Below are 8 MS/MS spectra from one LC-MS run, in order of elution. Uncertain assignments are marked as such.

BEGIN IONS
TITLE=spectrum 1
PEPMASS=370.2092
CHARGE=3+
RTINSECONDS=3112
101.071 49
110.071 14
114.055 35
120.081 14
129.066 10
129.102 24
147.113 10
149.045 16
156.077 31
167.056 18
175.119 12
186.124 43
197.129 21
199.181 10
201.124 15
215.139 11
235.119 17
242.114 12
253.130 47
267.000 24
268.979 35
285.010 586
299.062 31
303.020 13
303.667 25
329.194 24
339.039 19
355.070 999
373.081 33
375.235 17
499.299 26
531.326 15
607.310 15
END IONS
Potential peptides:
1. VEVEAIGHVR - uncertain, 50%
2. none of these - uncertain, 50%
Neutral mass: 1107.606 Da
Annotated peaks:
110.071,imm(H)
175.119,y1
201.124,a2

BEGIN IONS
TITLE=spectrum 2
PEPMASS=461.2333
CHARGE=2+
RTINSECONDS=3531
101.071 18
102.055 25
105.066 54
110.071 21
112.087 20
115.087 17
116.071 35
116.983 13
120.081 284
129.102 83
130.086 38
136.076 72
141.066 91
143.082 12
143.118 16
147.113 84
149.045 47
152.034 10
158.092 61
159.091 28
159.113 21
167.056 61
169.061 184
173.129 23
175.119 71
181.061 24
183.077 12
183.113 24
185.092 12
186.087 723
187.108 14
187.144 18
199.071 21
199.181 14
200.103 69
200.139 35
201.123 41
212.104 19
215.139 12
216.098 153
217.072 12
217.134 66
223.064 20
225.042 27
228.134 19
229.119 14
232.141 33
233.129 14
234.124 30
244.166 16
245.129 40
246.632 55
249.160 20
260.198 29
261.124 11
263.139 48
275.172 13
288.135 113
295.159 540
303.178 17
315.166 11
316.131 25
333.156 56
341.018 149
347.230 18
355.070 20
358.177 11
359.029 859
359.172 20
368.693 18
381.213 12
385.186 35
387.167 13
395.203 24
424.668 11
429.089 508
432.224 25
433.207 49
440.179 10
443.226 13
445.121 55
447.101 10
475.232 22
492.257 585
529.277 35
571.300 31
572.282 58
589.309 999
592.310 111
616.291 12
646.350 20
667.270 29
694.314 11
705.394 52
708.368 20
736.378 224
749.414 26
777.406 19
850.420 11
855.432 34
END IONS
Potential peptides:
1. ANFPPYGR - secure, 99%
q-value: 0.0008; Neutral mass: 920.452 Da
Annotated peaks:
112.087,imm(R-NH3)
120.081,imm(F)
136.076,imm(Y)
158.092,a2
169.061,b2-NH3
175.119,y1
186.087,b2
217.134,int(FP-CO)
232.141,y2
233.129,int(PY-CO)
245.129,int(FP)
246.632,y4++
261.124,int(PY)
295.159,y5++
316.131,b3-NH3
333.156,b3
358.177,int(PPY)
359.172,int(NFP)
368.693,y6++
395.203,y3
475.232,y4-NH3
492.257,y4
572.282,y5-NH3
589.309,y5
736.378,y6
850.420,y7

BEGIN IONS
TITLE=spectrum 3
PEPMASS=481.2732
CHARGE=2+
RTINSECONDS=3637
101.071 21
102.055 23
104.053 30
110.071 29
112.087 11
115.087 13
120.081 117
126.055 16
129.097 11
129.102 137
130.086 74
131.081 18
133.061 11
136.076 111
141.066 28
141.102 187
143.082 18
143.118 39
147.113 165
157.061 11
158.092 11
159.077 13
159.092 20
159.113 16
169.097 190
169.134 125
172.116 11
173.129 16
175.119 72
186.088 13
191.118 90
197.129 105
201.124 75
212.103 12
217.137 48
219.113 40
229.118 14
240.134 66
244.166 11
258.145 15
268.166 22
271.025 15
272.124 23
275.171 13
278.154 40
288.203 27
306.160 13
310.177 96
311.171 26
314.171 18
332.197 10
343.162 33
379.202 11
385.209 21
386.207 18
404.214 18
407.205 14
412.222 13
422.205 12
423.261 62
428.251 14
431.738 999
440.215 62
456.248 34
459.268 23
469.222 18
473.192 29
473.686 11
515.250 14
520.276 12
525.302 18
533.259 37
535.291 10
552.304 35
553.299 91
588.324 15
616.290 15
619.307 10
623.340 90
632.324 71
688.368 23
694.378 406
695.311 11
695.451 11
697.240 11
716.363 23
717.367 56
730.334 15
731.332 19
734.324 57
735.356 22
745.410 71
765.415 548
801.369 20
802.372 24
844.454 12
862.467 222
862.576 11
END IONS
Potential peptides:
1. VPAAAELYK - secure, 99%
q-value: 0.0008; Neutral mass: 960.532 Da
Annotated peaks:
102.055,imm(E)
115.087,int(AA-CO)
129.102,y1-H2O
130.086,y1-NH3
136.076,imm(Y)
141.102,int(PA-CO)
143.082,int(AA)
147.113,y1
169.097,int(PA)
169.134,a2
197.129,b2
240.134,int(PAA)
268.166,b3
272.124,int(AAE)
310.177,y2
311.171,int(PAAA)
314.171,int(AEL)
343.162,int(AAAE)
385.209,int(AAEL)
423.261,y3
431.738,y8++
440.215,int(PAAAE)
552.304,y4
553.299,int(PAAAEL)
623.340,y5
694.378,y6
765.415,y7
844.454,y8-H2O
862.467,y8

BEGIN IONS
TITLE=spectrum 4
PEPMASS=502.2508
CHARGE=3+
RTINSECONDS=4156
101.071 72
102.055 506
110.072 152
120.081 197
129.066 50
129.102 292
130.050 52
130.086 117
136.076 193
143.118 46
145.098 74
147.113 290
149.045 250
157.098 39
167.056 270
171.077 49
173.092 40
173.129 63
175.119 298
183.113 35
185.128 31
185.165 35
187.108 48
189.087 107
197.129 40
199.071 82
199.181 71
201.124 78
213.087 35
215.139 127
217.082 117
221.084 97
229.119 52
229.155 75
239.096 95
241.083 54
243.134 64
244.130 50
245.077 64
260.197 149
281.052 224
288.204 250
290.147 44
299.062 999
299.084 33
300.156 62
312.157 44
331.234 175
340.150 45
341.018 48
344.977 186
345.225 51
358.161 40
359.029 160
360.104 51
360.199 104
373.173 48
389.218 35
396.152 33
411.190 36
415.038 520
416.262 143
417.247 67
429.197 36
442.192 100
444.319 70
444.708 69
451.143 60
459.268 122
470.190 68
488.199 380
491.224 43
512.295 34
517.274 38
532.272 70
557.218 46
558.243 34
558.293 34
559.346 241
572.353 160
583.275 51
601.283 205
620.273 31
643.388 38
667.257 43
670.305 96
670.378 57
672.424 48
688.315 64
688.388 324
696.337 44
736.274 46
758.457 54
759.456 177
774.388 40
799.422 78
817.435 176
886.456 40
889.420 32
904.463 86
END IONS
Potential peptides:
1. KDEDLSEEDLALK - secure, 99%
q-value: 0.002; Neutral mass: 1503.731 Da
Annotated peaks:
102.055,imm(E)
129.102,y1-H2O
130.086,y1-NH3
147.113,y1
244.130,b2
260.197,y2
300.156,int(DLA)
331.234,y3
340.150,int(EDL-H2O)
358.161,int(EDL)
360.104,int(DED)
373.173,b3
429.197,int(EDLA)
444.319,y4
470.190,b4-H2O
488.199,b4
559.346,y5
583.275,b5-H2O
601.283,b5
670.305,b6-H2O
670.378,y6-H2O
688.315,b6
688.388,y6
799.422,y7-H2O
817.435,y7
886.456,y8-H2O
904.463,y8

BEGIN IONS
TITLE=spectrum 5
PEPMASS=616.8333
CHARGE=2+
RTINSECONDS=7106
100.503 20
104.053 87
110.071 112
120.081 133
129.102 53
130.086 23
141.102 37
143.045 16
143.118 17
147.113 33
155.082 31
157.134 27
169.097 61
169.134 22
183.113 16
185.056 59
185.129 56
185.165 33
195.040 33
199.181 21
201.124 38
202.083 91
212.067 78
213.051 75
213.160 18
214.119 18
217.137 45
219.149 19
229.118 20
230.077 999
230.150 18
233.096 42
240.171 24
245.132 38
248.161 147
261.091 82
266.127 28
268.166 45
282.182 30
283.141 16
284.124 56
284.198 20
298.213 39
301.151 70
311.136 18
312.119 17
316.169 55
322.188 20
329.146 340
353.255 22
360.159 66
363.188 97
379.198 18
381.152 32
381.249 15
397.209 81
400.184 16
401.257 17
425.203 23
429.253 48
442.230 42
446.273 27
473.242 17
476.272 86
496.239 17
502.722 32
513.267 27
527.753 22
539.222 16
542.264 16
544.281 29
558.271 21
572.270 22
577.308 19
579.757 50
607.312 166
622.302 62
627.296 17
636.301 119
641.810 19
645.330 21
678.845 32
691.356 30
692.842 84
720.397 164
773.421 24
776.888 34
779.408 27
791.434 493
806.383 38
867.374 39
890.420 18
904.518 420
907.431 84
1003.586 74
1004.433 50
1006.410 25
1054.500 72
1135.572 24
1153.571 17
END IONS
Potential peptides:
1. DNVIAIMLDTK - secure, 99%
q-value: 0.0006; Neutral mass: 1231.652 Da
Annotated peaks:
104.053,imm(M)
129.102,y1-H2O
130.086,y1-NH3
147.113,y1
157.134,int(IA-CO)
185.129,int(IA)
185.165,int(VI-CO)
201.124,int(LD-CO)
202.083,a2
212.067,b2-H2O
213.051,b2-NH3
213.160,int(VI)
214.119,int(NV)
217.137,int(IM-CO)
229.118,int(LD)
230.077,b2
230.150,y2-H2O
245.132,int(IM)
248.161,y2
284.198,int(VIA)
298.213,int(IAI)
301.151,a3
311.136,b3-H2O
312.119,b3-NH3
316.169,int(AIM)
329.146,b3
360.159,int(MLD)
363.188,y3
425.203,b4-NH3
429.253,int(IAIM)
442.230,b4
473.242,int(IMLD)
476.272,y4
496.239,b5-NH3
513.267,b5
607.312,y5
720.397,y6
773.421,y7-H2O
791.434,y7
904.518,y8
1003.586,y9

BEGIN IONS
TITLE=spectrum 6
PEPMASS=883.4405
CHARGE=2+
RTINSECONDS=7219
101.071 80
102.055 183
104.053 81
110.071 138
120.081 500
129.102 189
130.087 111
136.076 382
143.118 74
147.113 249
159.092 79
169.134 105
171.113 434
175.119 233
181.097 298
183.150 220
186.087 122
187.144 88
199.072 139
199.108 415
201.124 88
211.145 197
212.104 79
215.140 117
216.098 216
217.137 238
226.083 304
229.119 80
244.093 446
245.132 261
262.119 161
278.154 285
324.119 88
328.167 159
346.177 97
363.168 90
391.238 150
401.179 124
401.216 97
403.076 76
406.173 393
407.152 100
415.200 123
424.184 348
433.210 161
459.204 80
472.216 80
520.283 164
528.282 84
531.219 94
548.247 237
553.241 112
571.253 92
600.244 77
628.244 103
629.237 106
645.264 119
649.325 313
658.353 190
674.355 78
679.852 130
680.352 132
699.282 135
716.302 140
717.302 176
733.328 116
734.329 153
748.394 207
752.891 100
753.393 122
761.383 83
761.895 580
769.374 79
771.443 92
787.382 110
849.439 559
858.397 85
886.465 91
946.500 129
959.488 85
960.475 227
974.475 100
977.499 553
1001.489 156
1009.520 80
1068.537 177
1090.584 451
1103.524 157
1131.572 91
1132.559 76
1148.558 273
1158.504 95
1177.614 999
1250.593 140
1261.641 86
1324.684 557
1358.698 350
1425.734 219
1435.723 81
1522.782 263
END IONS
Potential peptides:
1. ENPTFSLQTVEEIMK - secure, 99%
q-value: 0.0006; Neutral mass: 1764.866 Da
Annotated peaks:
101.071,imm(Q)
102.055,a1
104.053,imm(M)
120.081,imm(F)
129.102,y1-H2O
130.087,y1-NH3
147.113,y1
171.113,int(PT-CO)
181.097,int(PT-H2O)
199.108,int(PT)
201.124,int(SL)
212.104,int(NP)
216.098,a2
217.137,int(IM-CO)
226.083,b2-H2O
229.119,int(VE)
244.093,b2
245.132,int(IM)
278.154,y2
324.119,b3-NH3
328.167,int(PTF-H2O)
346.177,int(PTF)
391.238,y3
424.184,b4-H2O
433.210,int(PTFS)
520.283,y4
571.253,b5-H2O
649.325,y5
674.355,int(PTFSLQ)
748.394,y6
752.891,y13-H2O++
753.393,y13-H2O++ 13C
761.895,y13++
849.439,y7
959.488,y8-H2O
960.475,y8-NH3
977.499,y8
1090.584,y9
1177.614,y10
1324.684,y11
1425.734,y12
1522.782,y13

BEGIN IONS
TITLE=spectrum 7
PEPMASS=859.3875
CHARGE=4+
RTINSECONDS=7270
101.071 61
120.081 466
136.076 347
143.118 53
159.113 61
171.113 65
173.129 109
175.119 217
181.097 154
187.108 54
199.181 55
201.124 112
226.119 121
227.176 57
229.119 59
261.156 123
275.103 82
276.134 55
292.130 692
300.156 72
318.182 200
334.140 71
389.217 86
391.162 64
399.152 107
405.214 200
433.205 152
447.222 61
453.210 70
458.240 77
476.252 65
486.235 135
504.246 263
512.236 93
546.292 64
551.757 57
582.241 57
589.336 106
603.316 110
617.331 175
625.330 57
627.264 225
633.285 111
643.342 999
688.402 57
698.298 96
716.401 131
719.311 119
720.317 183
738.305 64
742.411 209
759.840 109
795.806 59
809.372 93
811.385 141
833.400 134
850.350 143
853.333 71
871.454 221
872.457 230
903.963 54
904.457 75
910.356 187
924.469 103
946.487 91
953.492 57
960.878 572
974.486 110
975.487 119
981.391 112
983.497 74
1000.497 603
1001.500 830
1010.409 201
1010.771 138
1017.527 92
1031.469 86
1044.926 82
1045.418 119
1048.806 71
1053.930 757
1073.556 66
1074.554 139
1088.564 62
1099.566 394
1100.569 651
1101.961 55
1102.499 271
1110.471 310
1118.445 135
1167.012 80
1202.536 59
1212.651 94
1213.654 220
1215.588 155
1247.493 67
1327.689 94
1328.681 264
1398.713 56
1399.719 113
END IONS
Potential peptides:
1. YQLPGEDLDALISVTNDDDLEHMMHEYDR - secure, 99%
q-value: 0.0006; Neutral mass: 3433.521 Da
Annotated peaks:
101.071,imm(Q)
136.076,imm(Y)
175.119,y1
275.103,b2-NH3
292.130,b2
300.156,int(LDA)
399.152,int(PGED)
405.214,b3
453.210,y3
512.236,int(PGEDL)
627.264,int(PGEDLD)
719.311,y5
738.305,y11++
850.350,y6
853.333,y13++
910.356,y14++
960.878,y15++
981.391,y7
1010.409,y16++
1010.771,y26+++
1031.469,b9
1044.926,y17-H2O++
1045.418,y17-NH3++
1053.930,y17++
1101.961,y18-NH3++
1102.499,b10
1110.471,y18++
1118.445,y8
1167.012,y19++
1202.536,y20++
1215.588,b11
1247.493,y9
1328.681,b12

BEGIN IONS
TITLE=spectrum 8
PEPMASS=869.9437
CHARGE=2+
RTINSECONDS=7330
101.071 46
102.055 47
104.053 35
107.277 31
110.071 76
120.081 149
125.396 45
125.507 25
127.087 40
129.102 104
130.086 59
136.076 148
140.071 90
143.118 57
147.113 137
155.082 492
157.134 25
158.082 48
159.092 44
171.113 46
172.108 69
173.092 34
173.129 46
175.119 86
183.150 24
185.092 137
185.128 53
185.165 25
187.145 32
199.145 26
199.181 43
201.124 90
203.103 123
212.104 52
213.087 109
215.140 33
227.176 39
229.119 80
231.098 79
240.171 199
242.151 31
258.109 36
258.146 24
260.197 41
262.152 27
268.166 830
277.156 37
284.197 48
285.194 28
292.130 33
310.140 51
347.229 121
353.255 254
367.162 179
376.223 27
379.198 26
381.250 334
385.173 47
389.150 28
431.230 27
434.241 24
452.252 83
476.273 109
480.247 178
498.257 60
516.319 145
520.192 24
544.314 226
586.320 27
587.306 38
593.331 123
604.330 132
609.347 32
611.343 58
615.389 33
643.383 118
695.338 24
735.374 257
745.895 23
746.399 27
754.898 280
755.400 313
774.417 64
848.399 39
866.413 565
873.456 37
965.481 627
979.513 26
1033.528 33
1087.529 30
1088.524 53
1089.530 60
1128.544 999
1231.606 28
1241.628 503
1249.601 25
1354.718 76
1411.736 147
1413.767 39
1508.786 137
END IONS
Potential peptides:
1. ETPGLLFVM[Oxidation]MQESLK - secure, 98%
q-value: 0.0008; Neutral mass: 1737.873 Da
Annotated peaks:
101.071,imm(Q)
102.055,a1
104.053,imm(M)
120.081,imm(F)
129.102,y1-H2O
130.086,y1-NH3
147.113,y1
203.103,a2
213.087,b2-H2O
231.098,b2
260.197,y2
268.166,int(PGL)
284.197,int(GLL)
310.140,b3-H2O
347.229,y3
367.162,b4-H2O
381.250,int(PGLL)
385.173,b4
389.150,int(MQE)
476.273,y4
480.247,b5-H2O
498.257,b5
586.320,y5-H2O
587.306,y5-NH3
593.331,b6-H2O
604.330,y5
611.343,b6
735.374,y6
745.895,y13-H2O++
746.399,y13-H2O++ 13C
754.898,y13++
755.400,y13++ 13C
1128.544,y9
1241.628,y10
1354.718,y11
1411.736,y12
1508.786,y13

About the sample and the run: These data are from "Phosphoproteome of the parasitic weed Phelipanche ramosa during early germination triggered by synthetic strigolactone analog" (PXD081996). The study examines protein phosphorylation changes in conditioned seeds of the root parasitic weed branched broomrape during early germination induced by the synthetic strigolactone analog rac-GR24. Conditioned seeds were treated with GR24 or water for 30 min and 6 h, and peptides before and after phosphopeptide enrichment were profiled. Only one run is deposited here. Experimental condition: organism: Phelipanche ramosa; material: seeds. Digestion was done with trypsin. The mass spectrometer used was Orbitrap Exploris 240, with HCD as the fragmentation method.